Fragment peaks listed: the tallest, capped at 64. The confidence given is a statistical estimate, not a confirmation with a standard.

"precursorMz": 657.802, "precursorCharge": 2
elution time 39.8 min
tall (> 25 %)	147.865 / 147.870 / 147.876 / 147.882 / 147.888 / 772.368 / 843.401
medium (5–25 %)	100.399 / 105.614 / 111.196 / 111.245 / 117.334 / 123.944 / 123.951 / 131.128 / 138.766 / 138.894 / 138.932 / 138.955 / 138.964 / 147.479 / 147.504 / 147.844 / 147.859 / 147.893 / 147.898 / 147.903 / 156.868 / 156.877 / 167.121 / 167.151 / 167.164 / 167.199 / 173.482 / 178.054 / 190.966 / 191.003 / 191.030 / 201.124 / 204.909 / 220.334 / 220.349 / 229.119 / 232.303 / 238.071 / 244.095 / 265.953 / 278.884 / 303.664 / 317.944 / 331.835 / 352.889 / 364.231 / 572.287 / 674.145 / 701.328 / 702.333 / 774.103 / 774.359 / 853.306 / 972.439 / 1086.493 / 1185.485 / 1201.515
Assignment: IDNEAAESFYR (firm, 99%)
Elemental formula: C57H83N15O21
Calculated mass: 1313.5888 Da
Share of listed intensity explained: 19%
Bond coverage: 7 of 10
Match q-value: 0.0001
From protein: Type I secretion membrane fusion protein, HlyD family (DVU_1018, Q72DB1)
Location: 86-96
Observed mass: 1313.589 Da
Order not shown by the fragments: S8-R11
Ion assignments: 201.12 is a2, 229.12 is b2, 572.29 is y4, 701.33 is y5, 772.37 is y6, 843.40 is y7, 972.44 is y8, 1086.49 is y9, 1201.52 is y10

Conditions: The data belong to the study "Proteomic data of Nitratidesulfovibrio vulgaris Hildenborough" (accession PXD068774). The sample originates from Nitratidesulfovibrio vulgaris str. Hildenborough. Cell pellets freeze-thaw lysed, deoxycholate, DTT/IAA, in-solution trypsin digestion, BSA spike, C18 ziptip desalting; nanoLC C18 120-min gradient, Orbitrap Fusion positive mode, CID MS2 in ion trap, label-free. Sample conditions: strain: Hildenborough DSM 644; material: whole cell pellet; treatment: no sulfamethoxazole; dose: 0 µM; medium: hydrogen, acetate, sulfate; time: day 31, late stationary phase; extract: tryptic digest of crude extract. The digesting enzyme was trypsin. Acquired on Orbitrap Fusion with HCD.